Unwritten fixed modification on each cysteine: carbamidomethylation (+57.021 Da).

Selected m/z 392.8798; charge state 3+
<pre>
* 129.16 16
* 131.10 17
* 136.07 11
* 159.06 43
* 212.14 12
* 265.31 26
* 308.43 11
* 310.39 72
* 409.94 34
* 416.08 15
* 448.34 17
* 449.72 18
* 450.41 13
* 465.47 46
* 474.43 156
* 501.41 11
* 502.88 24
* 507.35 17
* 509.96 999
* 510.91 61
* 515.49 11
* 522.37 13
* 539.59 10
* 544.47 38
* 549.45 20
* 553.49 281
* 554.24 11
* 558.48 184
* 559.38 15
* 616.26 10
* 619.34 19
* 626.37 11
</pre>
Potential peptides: {"ASAEKAPEVKF": "99%"}
Modified residues: none; Error: -0.9 ppm; Share of listed intensity explained: 83%; Bond coverage: 5 of 10; Observed mass: 1175.618 Da; Order taken from the database: K5-A6, P7-F11
Assignments:
310.39 y5^2+
409.94 y7^2+ +KA
474.43 y8^2+ +E
509.96 y9^2+ +A
553.49 y10^2+ +S
159.06 b2 +AS
558.48 b6
465.47 y8-H2O^2+
544.47 y10-H2O^2+
559.38 b6 13C

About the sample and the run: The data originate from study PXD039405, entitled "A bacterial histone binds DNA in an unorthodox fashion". The study tests whether the histone-fold protein Bd0055 is an abundant chromatin component in the predatory bacterium Bdellovibrio bacteriovorus. Label-free proteomics was done on whole cell extracts of attack-phase cells and on sucrose-gradient fractions (soluble top fraction versus nucleoid fraction) to measure protein abundance and nucleoid enrichment. This deposit holds whole cell extract runs and top-fraction runs, each in duplicate. Recorded for this sample: organism: Bdellovibrio bacteriovorus; material: cells; extract: sucrose gradient top fraction (soluble cytosolic proteins); method: LTQ Orbitrap Velos, CID, 120 min stepped gradient. The protease used was trypsin. Fragmentation = CID. MS2 resolution: low (0.5 m/z tolerance).